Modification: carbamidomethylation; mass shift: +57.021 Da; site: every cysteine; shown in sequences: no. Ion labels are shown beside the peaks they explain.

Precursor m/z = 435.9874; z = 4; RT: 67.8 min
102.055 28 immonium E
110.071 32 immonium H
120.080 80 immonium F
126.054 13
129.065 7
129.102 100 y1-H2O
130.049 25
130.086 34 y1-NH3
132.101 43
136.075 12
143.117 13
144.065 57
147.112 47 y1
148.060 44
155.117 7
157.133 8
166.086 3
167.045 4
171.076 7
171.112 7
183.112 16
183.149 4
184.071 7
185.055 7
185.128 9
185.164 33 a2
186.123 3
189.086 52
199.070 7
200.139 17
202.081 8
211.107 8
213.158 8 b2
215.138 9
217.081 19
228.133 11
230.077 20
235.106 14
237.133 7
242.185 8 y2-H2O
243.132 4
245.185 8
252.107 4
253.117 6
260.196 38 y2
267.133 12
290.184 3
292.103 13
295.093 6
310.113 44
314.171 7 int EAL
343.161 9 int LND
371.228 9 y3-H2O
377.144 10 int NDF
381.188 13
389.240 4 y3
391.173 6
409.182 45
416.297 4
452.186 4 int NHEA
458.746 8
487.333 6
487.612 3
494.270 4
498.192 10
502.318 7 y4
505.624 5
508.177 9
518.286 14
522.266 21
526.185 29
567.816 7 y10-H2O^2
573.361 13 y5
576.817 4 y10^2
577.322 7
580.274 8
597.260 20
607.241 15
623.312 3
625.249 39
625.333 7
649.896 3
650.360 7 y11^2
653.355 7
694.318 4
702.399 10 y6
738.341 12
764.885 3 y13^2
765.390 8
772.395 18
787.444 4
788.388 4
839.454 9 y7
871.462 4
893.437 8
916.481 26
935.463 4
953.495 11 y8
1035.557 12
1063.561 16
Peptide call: VLNDFAKNHEALEIK
Confidence: 99%
Elemental formula: C78H125N21O24
Monoisotopic mass: 1739.9206 Da
Precursor mass error: -0.1 ppm
Matched intensity: 35%
Cleavages seen: 11 of 14
Protein: Large ribosomal subunit protein uL10 (rplJ, P42923)
Position in protein: 95-109
Precursor neutral mass: 1739.920 Da
Stretches of unproven order: V1-L2, N3-D4, A6-K7

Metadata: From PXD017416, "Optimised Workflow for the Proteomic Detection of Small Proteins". The material is from Bacillus subtilis subsp. subtilis str. 168. Protease for the digest: trypsin. Fragment ions were generated by HCD.